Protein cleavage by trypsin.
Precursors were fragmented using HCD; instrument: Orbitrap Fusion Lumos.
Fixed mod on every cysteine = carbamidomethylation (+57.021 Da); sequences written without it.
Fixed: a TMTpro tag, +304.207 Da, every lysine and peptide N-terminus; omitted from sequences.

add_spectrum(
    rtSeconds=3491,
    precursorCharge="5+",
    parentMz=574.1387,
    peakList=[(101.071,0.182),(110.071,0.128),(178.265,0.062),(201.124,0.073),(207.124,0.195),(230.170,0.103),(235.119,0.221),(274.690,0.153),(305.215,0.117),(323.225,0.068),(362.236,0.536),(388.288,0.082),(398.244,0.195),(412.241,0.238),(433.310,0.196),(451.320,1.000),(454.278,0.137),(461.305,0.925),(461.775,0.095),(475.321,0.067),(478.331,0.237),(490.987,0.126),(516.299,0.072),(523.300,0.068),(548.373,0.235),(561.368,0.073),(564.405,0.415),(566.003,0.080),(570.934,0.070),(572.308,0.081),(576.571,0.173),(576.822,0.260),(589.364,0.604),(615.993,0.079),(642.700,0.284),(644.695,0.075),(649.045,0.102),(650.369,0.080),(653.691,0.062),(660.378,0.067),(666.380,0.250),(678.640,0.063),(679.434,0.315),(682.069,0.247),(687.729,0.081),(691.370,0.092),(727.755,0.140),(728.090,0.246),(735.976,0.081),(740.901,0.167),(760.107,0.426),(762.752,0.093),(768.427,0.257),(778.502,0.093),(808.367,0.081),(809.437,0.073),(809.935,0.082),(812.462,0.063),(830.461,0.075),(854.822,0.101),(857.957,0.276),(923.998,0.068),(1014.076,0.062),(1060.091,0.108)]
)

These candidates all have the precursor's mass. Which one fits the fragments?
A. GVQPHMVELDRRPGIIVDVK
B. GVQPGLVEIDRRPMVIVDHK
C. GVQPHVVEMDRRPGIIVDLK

C

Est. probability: 99%
Peaks accounted for: immonium Q = 101.071, immonium H = 110.071, internal PH-28 = 207.124, internal PH = 235.119, tag ion = 305.215, b1 = 362.236, b5^2 = 412.241, a2 = 433.310, y1 = 451.320, b2 = 461.305, b6^2 = 461.775, y10^3 = 490.987, a3 = 561.368, y2 = 564.405, b3 = 589.364, y14^3 = 649.045, y3 = 679.434, y15^3 = 682.069, y16^3 = 727.755, y16^3+i = 728.090, y10^2 = 735.976, y17^3 = 760.107, b18^3 = 768.427, y4 = 778.502